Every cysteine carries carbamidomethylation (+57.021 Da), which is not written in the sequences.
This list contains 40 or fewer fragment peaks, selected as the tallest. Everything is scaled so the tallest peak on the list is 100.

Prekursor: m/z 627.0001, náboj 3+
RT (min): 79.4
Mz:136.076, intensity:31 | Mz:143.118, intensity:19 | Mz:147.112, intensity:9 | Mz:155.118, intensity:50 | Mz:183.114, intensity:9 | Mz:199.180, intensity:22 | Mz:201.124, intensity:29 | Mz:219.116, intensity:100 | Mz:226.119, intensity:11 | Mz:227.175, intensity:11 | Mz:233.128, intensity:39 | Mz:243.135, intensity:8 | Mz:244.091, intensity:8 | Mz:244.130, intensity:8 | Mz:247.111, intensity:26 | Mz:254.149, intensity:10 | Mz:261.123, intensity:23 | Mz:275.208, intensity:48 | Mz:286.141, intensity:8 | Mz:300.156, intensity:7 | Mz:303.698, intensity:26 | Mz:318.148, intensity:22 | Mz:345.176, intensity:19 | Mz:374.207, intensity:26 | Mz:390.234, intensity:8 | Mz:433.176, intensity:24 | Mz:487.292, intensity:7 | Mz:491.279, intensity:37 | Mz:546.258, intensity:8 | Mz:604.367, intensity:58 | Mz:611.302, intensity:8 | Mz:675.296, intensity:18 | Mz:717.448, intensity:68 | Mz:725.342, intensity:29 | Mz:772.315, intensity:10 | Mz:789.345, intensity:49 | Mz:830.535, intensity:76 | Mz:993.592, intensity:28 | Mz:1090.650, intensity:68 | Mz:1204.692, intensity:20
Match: M[+15.9949]VADLENPYLLITDKK 99%
Modified residues: oxidation on M1 | Formula: C84H139N19O27S | Calculated mass: 1877.9809 Da | Intensity explained: 87% | Measured neutral mass: 1877.978 Da | Residues the ladder does not order: M1-V2
What each peak is:
| m/z | ion |
|---|---|
| 136.076 | imm(Y) |
| 147.112 | y1 |
| 183.114 | b2-CH4SO |
| 199.180 | LL-CO internal |
| 219.116 | a2 |
| 227.175 | LL internal |
| 233.128 | PY-CO internal |
| 243.135 | LE internal |
| 244.091 | EN internal |
| 244.130 | DK internal |
| 247.111 | b2 |
| 254.149 | b3-CH4SO |
| 261.123 | PY internal |
| 275.208 | y2 |
| 286.141 | VAD internal |
| 300.156 | ADL internal |
| 318.148 | b3 |
| 345.176 | TDK internal |
| 374.207 | PYL internal |
| 390.234 | y3 |
| 433.176 | b4 |
| 487.292 | PYLL internal |
| 491.279 | y4 |
| 546.258 | b5 |
| 604.367 | y5 |
| 611.302 | b6-CH4SO |
| 675.296 | b6 |
| 717.448 | y6 |
| 725.342 | b7-CH4SO |
| 772.315 | b7-NH3 |
| 789.345 | b7 |
| 830.535 | y7 |
| 993.592 | y8 |
| 1090.650 | y9 |
| 1204.692 | y10 |

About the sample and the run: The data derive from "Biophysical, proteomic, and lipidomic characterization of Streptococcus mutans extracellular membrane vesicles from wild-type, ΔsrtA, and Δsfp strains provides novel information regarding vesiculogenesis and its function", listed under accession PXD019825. Species sampled: Streptococcus mutans serotype C. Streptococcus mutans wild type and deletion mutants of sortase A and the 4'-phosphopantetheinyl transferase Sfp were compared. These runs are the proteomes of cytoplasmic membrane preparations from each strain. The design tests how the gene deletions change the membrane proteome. Enzyme: trypsin. The instrument used was Q Exactive HF.